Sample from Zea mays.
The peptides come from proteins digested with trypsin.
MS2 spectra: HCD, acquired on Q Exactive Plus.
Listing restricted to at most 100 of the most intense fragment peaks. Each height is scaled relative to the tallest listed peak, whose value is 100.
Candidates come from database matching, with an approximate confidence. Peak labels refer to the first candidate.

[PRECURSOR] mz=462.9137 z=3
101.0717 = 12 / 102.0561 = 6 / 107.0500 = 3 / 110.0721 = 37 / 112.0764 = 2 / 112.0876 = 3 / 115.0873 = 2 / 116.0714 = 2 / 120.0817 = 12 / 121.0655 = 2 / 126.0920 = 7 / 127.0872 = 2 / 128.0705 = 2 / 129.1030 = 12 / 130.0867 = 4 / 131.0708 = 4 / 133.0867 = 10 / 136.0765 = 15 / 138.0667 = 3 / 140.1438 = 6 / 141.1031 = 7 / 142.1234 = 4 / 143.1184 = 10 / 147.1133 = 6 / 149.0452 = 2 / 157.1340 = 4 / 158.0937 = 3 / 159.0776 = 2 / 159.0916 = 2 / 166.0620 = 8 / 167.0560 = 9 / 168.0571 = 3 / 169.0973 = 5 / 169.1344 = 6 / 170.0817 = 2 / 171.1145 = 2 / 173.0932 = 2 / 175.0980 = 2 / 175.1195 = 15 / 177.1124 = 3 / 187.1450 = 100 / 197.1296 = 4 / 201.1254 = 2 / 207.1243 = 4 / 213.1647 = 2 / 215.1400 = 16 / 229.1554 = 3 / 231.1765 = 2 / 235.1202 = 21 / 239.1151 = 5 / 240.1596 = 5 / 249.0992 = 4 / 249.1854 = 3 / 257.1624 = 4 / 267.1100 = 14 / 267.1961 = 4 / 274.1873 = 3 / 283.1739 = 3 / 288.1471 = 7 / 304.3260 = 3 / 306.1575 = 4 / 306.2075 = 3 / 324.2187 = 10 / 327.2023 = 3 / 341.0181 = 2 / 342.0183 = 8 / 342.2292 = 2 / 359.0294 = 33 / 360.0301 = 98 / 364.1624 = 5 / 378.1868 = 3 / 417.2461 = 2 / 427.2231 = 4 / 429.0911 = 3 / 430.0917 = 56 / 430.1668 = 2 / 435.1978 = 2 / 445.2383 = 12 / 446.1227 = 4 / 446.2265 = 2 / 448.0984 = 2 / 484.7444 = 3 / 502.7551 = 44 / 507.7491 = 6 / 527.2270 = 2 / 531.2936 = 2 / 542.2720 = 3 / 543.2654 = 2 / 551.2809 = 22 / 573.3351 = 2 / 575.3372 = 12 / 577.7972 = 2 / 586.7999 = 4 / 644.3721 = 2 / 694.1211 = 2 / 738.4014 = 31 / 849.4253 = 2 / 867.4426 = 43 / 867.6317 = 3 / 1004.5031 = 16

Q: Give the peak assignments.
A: immonium E 102.06, immonium H 110.07, immonium R-17 112.09, immonium Y 136.08, internal AP-28 141.10, internal IG-28 143.12, y1-17 158.09, internal AP 169.10, internal IG 171.11, y1 175.12, a2 187.15, b2-18 197.13, internal PH-28 207.12, b2 215.14, internal PH 235.12, internal HE-28 239.12, internal HE-18 249.10, y2-17 257.16, internal HE 267.11, y2 274.19, internal APH 306.16, internal PHE 364.16, internal HEY 430.17, internal APHE 435.20, y8^2 502.76, internal PHEY 527.23, y9-18^2 542.27, internal HEYI 543.27, y9^2 551.28, y5 575.34, y10-18^2 577.80, y10^2 586.80, y6 738.40, y7-18 849.43, y7 867.44, y8 1004.50

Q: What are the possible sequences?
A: TLAPHEYIGMVR
Probability correct: 99%

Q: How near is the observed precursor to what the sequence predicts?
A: The calculated m/z is 462.9115, so the error is +4.8 ppm.